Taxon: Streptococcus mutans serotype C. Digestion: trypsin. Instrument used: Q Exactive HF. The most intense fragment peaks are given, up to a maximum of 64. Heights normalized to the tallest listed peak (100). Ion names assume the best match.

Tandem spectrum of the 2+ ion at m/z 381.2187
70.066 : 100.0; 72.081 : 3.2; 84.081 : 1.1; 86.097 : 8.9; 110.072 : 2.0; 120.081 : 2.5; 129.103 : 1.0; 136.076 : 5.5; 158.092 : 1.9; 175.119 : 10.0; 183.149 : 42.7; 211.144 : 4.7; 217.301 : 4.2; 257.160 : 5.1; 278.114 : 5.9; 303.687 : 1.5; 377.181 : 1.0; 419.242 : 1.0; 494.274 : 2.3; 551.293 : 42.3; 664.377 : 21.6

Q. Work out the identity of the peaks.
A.
- y1, 175.119
- y4, 494.274
- y5, 551.293
- y6, 664.377
- b2, 211.144
- y1-NH3, 158.092
- y2-NH3, 257.160
- y3-H2O, 419.242
- a2, 183.149
- internal GGY, 278.114
- internal GGYV, 377.181
- imm(P), 70.066
- imm(V), 72.081
- imm(L/I), 86.097
- imm(Y), 136.076

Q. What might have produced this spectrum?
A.
* PLGGYVR (high)